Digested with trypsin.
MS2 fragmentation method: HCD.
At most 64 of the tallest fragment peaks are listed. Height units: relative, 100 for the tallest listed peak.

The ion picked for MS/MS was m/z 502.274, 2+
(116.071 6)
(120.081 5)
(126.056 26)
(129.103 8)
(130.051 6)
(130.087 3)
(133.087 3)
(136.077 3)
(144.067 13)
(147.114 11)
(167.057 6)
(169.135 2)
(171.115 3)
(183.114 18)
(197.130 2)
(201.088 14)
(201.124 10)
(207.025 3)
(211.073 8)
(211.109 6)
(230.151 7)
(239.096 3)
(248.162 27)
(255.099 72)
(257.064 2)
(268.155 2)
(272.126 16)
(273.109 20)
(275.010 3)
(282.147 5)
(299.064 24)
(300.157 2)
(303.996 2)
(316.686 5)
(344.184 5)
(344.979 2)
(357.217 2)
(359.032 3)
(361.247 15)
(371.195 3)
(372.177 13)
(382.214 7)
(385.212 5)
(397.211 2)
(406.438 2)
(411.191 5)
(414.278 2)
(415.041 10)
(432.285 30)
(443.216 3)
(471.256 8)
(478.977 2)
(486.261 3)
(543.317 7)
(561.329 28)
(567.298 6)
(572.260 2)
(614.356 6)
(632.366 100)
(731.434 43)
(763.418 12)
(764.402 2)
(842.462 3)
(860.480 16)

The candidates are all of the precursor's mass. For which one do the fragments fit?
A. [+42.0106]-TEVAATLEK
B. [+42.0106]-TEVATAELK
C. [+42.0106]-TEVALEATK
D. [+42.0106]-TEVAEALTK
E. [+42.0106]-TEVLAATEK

Best fit: D
A count of matched b and y ions gives 10 for A, 10 for B, 11 for C, 14 for D and 8 for E.

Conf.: very high, 99%
Assigned peaks: a1 at 116.07, y1-H2O at 129.10, y1-NH3 at 130.09, b1 at 144.07, y1 at 147.11, VA internal at 171.12, AE internal at 201.09, y2-H2O at 230.15, y2 at 248.16, b2-H2O at 255.10, AEA internal at 272.13, b2 at 273.11, EVA-H2O internal at 282.15, EVA internal at 300.16, y6++ at 316.69, a3 at 344.18, y7-H2O++ at 357.22, y3 at 361.25, VAEA internal at 371.20, b3 at 372.18, AEAL internal at 385.21, y4-H2O at 414.28, y4 at 432.29, b4 at 443.22, y5-H2O at 543.32, y5 at 561.33, b5 at 572.26, y6-H2O at 614.36, y6 at 632.37, y7 at 731.43, y8-H2O at 842.46, y8 at 860.48